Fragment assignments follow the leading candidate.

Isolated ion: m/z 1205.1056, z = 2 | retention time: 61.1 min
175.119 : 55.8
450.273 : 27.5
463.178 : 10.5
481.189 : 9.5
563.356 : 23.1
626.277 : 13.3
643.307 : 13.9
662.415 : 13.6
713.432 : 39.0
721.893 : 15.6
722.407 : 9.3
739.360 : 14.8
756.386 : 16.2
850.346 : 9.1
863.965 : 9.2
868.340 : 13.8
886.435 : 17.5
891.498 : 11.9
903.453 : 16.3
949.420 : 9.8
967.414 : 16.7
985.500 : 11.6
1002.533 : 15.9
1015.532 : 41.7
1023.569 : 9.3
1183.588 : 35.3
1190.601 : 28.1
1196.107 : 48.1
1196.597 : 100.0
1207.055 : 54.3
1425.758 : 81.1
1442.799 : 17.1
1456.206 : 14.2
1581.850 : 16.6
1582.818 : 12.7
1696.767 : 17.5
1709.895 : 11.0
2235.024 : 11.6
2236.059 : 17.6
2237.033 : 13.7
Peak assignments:
- y1+ +R, 175.12
- y7+, 713.43
- y14+, 1442.80
- y14++, 721.89
- y18++, 863.97
- y21++ +TMA, 1015.53
- b4+, 481.19
- b9+, 868.34
- b10+ +V, 967.41
- b17+, 1696.77
- y10-NH3+, 1023.57
- y14-NH3+, 1425.76
- y16-NH3+, 1581.85
- y18-NH3+, 1709.90
- b4-H2O+, 463.18
- b9-H2O+, 850.35
- b10-H2O+, 949.42
- p-H2O++, 1196.11
- p-NH3++, 1196.60
Candidate sequences: {"SYETMAGAGVPFSANGRPLASGIR": "fairly confident, 90%"}
Calculated monoisotopic mass: 2408.1907 Da | Mass error: +2.5 ppm | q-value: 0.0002 | Order not fixed by the main ion series: S1-E3, M5-A6, G7-G9, P11-R17, P18-I23

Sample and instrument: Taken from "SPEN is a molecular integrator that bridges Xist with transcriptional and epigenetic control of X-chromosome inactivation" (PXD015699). Derived from Mus musculus. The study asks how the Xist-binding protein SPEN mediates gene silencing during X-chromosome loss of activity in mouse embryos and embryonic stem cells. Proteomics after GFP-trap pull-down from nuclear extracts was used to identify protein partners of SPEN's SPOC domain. Sample conditions: material: nuclear extract; extract: GFP-trap immunoprecipitate. Proteins were proteolysed with trypsin. Spectra were recorded on Q Exactive HF-X using HCD fragmentation.